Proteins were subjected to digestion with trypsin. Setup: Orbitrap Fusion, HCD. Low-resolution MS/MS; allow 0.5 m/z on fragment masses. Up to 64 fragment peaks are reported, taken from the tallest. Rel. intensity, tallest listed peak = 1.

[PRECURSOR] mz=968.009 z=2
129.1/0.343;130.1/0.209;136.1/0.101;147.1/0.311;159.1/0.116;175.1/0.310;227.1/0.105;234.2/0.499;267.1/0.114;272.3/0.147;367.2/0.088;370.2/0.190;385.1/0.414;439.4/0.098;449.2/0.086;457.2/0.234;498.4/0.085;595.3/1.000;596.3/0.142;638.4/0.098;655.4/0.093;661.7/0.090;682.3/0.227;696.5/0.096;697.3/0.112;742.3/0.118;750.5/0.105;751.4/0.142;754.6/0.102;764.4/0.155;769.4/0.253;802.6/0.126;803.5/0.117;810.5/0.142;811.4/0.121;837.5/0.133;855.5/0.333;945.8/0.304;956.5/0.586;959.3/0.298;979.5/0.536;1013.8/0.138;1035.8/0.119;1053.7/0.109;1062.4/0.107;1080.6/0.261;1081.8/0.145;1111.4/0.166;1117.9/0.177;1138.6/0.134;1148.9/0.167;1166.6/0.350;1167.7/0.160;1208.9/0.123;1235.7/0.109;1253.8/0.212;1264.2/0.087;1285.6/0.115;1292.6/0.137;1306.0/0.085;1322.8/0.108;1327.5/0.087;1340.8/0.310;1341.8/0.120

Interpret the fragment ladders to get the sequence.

Converting the precursor at m/z 968.009 (2+) to neutral mass gives 1934.003 Da.

y-ion series, C-terminus onward, starting at 19.018 (water plus a proton):
y1 147.1: +128.1 = K/Q
y2 234.2: +87.1 = S
y 385.1: +150.9 = residues not identified by this step
y 498.4: +113.3 = L/I
y 595.3: +96.9 = P
y 682.3: +87.0 = S
y 769.4: +87.1 = S
y 979.5: +210.1 = perhaps L/I + P (order unknown)
y 1080.6: +101.1 = T
The whole peptide (MH+) lies 854.4 above the last y ion, matching residues not identified by this step

We read the b series from the N-terminus, starting from a proton (1.007):
b 370.2: +369.2 = residues not identified by this step
b 457.2: +87.0 = S
b 655.4: +198.2 = perhaps P + T, or V + V (order unknown)
b 742.3: +86.9 = S
b 855.5: +113.2 = L/I
b 956.5: +101.0 = T
b 1053.7: +97.2 = P
b 1166.6: +112.9 = L/I
b 1253.8: +87.2 = S
b 1340.8: +87.0 = S

That gives (369.2 Da)S(198.2 Da)SLTPLSSPL(150.9 Da)S(K/Q); these steps do not settle the rest. Mass does not tell L from I, so L stands for either.

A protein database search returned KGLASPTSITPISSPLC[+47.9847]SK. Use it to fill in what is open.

369.2: KGLA, 369.238 by calculation
198.2: PT, 198.100 by calculation
150.9: C[+47.9847], 150.994 by calculation
Total: 1934.003 Da calculated, 1934.003 Da from the precursor.

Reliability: 90%
Assigned peaks: 595.3: y5, 956.5: b10, 979.5: y9, 234.2: y2, 385.1: y3, 1166.6: b12, 129.1: y1-H2O, 855.5: b9, 147.1: y1, 1340.8: b14, 959.3: precursor-H2O++, 1080.6: y10, 769.4: y7, 457.2: b5, 682.3: y6, 1253.8: b13, 370.2: b4, 1167.7: b12 isotope, 1081.8: y10 isotope, 596.3: y5 isotope, 837.5: b9-H2O, 1341.8: b14 isotope, 742.3: b8, 1235.7: b13-H2O, 1053.7: b11, 1322.8: b14-H2O, 638.4: b7-NH3, 655.4: b7, 498.4: y4